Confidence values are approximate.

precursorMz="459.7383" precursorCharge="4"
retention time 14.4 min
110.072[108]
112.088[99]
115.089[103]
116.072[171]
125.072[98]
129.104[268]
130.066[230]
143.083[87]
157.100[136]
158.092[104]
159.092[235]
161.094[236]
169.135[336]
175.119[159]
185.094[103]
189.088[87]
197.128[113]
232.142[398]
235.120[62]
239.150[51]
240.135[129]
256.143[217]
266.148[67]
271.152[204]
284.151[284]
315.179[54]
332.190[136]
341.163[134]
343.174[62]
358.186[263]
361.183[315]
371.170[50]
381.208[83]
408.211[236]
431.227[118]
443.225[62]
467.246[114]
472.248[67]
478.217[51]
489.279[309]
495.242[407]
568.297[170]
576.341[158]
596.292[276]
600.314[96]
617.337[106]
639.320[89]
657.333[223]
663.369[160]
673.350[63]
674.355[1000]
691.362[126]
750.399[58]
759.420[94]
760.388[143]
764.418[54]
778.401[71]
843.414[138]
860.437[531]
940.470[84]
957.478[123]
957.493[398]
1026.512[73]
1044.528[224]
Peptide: TSGGRHPVSPWGQKEGR, 99%
Modifications: none
Elemental formula: C78H122N28O24
Mass error: +2.9 ppm
Intensity explained: 65%
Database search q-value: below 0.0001
Taxon: Corynebacterium glutamicum
Labelled peaks:
110.072[108] <imm H>
112.088[99] <imm R-NH3>
115.089[103] <?>
116.072[171] <?>
125.072[98] <?>
129.104[268] <?>
130.066[230] <?>
143.083[87] <?>
157.100[136] <?>
158.092[104] <y1-NH3>
159.092[235] <imm W>
161.094[236] <a2>
169.135[336] <int. PV-CO>
175.119[159] <y1>
185.094[103] <int. SP>
189.088[87] <b2>
197.128[113] <int. PV>
232.142[398] <y2>
235.120[62] <int. HP>
239.150[51] <?>
240.135[129] <?>
256.143[217] <?>
266.148[67] <?>
271.152[204] <int. GGR>
284.151[284] <?>
315.179[54] <?>
332.190[136] <?>
341.163[134] <int. PWG>
343.174[62] <y3-H2O>
358.186[263] <int. SGGR>
361.183[315] <y3>
371.170[50] <int. SPW>
381.208[83] <?>
408.211[236] <int. GGRH>
431.227[118] <b9-H2O^2+>
443.225[62] <int. GQKE>
467.246[114] <?>
472.248[67] <y4-NH3>
478.217[51] <?>
489.279[309] <y4>
495.242[407] <?>
568.297[170] <a6>
576.341[158] <?>
596.292[276] <b6>
600.314[96] <y5-NH3>
617.337[106] <y5>
639.320[89] <?>
657.333[223] <y6-NH3>
663.369[160] <?>
673.350[63] <?>
674.355[1000] <y6>
691.362[126] <?>
750.399[58] <?>
759.420[94] <?>
760.388[143] <?>
764.418[54] <?>
778.401[71] <?>
843.414[138] <y7-NH3>
860.437[531] <y7>
940.470[84] <y8-NH3>
957.478[123] <?>
957.493[398] <y8>
1026.512[73] <y9-H2O>
1044.528[224] <y9>

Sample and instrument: The sample was taken from Corynebacterium glutamicum ATCC 13032. Conditions of this sample: strain: ATCC 13032; genotype: wild type; material: cells; medium: glucose minimal medium; time: late exponential phase; treatment: regular iron; dose: 36 µM iron. The digesting enzyme was trypsin. Data acquired on TripleTOF 6600.